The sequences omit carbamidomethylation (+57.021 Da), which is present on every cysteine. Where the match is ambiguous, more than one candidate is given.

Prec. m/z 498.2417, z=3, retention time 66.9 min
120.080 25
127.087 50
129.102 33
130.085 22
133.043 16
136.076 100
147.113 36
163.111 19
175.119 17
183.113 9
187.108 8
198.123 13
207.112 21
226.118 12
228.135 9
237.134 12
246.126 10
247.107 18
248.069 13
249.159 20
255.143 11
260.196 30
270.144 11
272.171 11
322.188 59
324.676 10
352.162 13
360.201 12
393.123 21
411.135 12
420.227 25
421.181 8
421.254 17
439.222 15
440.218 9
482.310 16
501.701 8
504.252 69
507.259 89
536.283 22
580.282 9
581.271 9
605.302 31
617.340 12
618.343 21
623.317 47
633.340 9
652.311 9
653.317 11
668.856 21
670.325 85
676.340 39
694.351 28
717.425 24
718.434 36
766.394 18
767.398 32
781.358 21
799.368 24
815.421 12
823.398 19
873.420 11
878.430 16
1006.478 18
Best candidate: ALHVDSAEYSCLK (prob. 99%)
Modified residues: only the fixed ones; Theoretical neutral mass: 1491.7028 Da; Bond coverage: 10 of 12
Peak annotations:
y(1) +K: 147.113
y(2) +L: 260.196
y(3) +C: 420.227
y(4) +S: 507.259
y(5) +Y: 670.325
y(6) +E: 799.368
b(3) +ALH: 322.188
b(4) +V: 421.254
b(5) +D: 536.283
b(6) +S: 623.317
b(7) +A: 694.351
b(8) +E: 823.398
y(1)-18: 129.102
y(1)-17: 130.085
y(5)-18: 652.311
y(6)-18: 781.358
b(6)-18: 605.302
b(7)-18: 676.340
int HV: 237.134
int SC: 248.069
int HVD: 352.162
int YSC-18: 393.123
int YSC: 411.135
Imm-C(cam): 133.043
Imm-Y: 136.076

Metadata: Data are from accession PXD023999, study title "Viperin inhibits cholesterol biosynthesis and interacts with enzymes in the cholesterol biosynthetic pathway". Source organism: Homo sapiens. Conditions of this sample: strain: HEK293T; material: cells; genotype: 3x-FLAG empty vector; treatment: anti-FLAG pull-down; extract: anti-FLAG immunoprecipitation. The proteins were cleaved with trypsin. The peptide ions were fragmented by HCD; the mass spectrometer was Orbitrap Fusion.